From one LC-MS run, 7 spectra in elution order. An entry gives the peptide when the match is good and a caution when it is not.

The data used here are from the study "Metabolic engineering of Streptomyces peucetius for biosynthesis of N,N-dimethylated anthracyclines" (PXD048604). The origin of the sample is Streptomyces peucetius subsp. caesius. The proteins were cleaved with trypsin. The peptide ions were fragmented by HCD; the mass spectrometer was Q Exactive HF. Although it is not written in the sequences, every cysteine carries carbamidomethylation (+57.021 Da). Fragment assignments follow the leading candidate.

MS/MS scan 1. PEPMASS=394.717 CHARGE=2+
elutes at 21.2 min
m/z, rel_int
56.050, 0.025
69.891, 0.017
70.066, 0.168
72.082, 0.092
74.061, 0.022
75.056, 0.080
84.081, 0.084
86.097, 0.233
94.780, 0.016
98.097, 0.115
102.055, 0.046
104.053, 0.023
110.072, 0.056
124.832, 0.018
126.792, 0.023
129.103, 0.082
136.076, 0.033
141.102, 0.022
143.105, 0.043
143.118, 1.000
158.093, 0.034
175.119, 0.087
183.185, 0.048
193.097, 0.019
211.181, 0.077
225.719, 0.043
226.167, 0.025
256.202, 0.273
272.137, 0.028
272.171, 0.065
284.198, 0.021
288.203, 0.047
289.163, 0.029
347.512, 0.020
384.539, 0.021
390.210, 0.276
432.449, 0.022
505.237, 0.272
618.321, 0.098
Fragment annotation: -
Interpretation: no confident match

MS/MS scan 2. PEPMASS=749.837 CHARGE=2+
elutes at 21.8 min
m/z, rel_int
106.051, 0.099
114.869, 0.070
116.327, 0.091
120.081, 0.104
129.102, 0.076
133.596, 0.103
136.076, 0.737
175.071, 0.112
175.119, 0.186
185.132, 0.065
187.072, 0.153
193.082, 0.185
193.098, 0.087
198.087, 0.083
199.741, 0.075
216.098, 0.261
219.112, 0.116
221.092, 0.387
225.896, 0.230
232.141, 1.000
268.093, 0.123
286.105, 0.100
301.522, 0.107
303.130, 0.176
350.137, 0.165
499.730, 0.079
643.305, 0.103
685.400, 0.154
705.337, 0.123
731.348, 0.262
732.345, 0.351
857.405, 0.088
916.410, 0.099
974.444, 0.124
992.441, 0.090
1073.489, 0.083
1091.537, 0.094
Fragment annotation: -
Interpretation: unassigned

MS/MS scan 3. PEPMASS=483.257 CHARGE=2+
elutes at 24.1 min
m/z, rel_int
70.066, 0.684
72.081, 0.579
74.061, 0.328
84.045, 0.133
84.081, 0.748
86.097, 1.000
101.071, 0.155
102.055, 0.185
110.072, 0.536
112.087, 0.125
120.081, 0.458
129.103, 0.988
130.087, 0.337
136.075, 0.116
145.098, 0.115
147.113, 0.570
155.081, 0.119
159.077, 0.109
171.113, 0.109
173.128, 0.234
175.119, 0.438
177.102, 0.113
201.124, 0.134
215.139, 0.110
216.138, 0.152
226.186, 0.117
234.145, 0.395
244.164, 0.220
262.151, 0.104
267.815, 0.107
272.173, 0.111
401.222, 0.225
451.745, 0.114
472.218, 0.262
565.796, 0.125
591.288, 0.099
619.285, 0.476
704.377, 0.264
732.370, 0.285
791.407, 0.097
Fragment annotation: y(1) +K at 147.11, y(2) +S at 234.15, b(4) at 472.22, b(5) +F at 619.29, b(6) +L at 732.37, y(1)-H2O at 129.10, y(1)-NH3 at 130.09, y(2)-H2O at 216.14, a(5) at 591.29, a(6) at 704.38, imm. E-H2O at 84.05, imm. K-NH3 at 84.08, imm. L/I at 86.10, imm. E at 102.06, imm. R-NH3 at 112.09, imm. F at 120.08
Interpretation: RGEEFLSK (confidence 0.80)

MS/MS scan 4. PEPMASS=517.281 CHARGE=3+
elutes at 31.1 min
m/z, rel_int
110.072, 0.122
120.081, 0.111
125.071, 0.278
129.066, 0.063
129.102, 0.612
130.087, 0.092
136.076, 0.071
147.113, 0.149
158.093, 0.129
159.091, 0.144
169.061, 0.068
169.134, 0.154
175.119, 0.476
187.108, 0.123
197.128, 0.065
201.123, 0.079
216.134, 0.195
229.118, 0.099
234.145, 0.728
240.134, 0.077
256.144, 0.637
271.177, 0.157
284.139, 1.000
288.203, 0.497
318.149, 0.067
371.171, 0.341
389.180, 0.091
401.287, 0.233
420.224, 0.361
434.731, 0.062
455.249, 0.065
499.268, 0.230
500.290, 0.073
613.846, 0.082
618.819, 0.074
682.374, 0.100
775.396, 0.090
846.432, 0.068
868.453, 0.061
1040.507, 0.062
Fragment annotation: -
Interpretation: not identified

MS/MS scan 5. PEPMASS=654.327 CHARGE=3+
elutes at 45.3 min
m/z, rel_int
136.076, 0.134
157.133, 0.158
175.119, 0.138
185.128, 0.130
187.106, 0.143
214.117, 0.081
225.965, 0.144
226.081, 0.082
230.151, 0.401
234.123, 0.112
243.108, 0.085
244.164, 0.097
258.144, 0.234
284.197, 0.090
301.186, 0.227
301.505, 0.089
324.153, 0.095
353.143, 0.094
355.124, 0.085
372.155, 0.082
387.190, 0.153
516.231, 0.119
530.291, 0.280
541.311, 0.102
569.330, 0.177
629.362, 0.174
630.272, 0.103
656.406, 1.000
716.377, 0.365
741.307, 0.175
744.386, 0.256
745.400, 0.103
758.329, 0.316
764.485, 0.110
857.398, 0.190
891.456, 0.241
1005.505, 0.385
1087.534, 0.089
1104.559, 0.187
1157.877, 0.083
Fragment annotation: -
Interpretation: no reliable match

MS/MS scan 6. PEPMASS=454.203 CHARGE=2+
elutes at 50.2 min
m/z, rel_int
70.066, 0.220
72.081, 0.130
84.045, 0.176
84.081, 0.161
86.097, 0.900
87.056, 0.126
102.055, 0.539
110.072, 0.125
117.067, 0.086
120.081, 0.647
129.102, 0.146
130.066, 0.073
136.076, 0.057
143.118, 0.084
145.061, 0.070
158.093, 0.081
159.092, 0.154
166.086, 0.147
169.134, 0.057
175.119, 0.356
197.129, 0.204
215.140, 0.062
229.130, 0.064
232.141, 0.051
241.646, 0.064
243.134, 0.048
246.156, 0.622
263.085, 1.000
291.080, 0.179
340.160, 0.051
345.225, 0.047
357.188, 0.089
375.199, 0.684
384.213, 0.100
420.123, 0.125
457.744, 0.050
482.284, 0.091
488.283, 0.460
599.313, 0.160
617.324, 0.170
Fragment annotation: -
Interpretation: none found

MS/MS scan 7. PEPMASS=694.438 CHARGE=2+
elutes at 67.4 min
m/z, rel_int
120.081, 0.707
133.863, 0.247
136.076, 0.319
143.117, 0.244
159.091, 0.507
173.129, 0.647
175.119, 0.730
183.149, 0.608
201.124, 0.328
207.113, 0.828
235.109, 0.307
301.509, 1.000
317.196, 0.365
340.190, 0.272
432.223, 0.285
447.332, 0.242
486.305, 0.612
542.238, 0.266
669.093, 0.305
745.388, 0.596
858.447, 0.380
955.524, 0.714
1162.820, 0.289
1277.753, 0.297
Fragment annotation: -
Interpretation: none found